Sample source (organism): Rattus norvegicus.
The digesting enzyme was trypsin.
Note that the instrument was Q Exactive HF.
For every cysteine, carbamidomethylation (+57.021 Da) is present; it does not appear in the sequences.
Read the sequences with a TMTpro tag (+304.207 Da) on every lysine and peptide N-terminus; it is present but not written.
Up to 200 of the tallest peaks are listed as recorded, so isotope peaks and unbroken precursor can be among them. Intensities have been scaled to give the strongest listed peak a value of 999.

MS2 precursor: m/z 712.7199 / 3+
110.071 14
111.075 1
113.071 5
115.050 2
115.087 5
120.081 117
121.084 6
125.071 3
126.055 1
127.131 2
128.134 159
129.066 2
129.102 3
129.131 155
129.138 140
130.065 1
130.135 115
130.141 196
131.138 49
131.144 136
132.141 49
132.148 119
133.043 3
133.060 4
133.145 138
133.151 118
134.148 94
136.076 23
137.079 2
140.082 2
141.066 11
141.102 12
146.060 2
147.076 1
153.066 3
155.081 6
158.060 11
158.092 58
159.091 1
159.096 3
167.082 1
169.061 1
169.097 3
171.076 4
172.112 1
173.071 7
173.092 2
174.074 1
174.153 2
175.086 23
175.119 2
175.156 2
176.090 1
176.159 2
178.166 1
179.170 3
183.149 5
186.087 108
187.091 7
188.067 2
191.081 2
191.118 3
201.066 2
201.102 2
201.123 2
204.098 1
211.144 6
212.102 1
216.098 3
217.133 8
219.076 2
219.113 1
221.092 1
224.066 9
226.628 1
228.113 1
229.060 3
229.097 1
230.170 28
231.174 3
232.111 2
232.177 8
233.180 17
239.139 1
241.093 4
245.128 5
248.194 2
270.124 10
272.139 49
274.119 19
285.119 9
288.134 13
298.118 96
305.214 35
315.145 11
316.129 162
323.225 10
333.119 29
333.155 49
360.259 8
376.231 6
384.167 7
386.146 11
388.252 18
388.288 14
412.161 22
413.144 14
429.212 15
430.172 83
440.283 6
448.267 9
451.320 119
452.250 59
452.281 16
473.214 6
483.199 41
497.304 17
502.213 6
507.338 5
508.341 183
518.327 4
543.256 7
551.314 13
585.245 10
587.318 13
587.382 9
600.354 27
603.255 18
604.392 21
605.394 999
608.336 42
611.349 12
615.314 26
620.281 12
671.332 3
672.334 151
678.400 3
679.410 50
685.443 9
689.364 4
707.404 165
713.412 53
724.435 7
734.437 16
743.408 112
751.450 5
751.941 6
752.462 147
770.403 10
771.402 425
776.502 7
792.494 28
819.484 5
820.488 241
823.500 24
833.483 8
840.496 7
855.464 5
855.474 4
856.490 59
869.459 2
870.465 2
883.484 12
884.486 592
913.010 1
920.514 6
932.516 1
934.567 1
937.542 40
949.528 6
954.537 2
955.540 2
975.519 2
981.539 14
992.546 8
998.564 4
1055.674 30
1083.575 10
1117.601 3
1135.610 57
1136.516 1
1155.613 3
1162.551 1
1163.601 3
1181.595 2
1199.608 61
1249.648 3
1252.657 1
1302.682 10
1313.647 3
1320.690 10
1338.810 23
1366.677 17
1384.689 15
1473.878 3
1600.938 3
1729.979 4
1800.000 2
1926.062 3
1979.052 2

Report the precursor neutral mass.
Using (m/z − 1.00728) × 3, the mass is 2135.138 Da.

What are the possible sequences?
M[Oxidation]YGVLPW[Dioxidation]NAFPGK
Conf.: probable, 90%

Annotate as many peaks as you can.
120.081  imm. F
121.084  imm. F isotope
127.131  tag reporter
128.134  tag reporter
129.131  tag reporter
129.138  tag reporter
130.135  tag reporter
130.141  tag reporter
131.138  tag reporter
131.144  tag reporter
132.141  tag reporter
132.148  tag reporter
133.145  tag reporter
133.151  tag reporter
134.148  tag reporter
136.076  imm. Y
137.079  imm. Y isotope
155.081  internal-PG
158.092  internal-NA-CO
159.091  imm. W
159.096  internal-NA-CO isotope
183.149  internal-LP-CO
186.087  internal-NA
187.091  internal-NA isotope
191.118  internal-AF-CO
211.144  internal-LP
217.133  internal-FP-CO
219.113  internal-AF
221.092  internal-YG
245.128  internal-FP
288.134  internal-PW[Dioxidation]-CO
305.214  tag ion
316.129  internal-PW[Dioxidation]
333.119  internal-W[Dioxidation]N
333.155  internal-NAF
429.212  internal-LPW[Dioxidation]
430.172  internal-PW[Dioxidation]N
451.320  y1
452.250  b1
508.341  y2
543.256  internal-LPW[Dioxidation]N
551.314  b2-CH4SO
587.318  a2
587.382  y3-H2O
605.394  y3
608.336  b3-CH4SO
615.314  b2
672.334  b3
707.404  b4-CH4SO
743.408  a4
752.462  y4
771.402  b4
820.488  b5-CH4SO
823.500  y5
856.490  a5
884.486  b5
920.514  y6-NH3
937.542  y6
981.539  b6
1135.610  b7-CH4SO
1155.613  y7
1181.595  b7-H2O
1199.608  b7
1249.648  b8-CH4SO
1252.657  y8
1313.647  b8
1320.690  b9-CH4SO
1366.677  b9-H2O
1384.689  b9

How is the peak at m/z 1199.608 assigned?
Assignment for m/z 1199.608: b7, i.e. the first 7 residues (MYGVLPW), charge 1+.

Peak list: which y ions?
y1, y2, y3, y4, y5, y6, y7 and y8.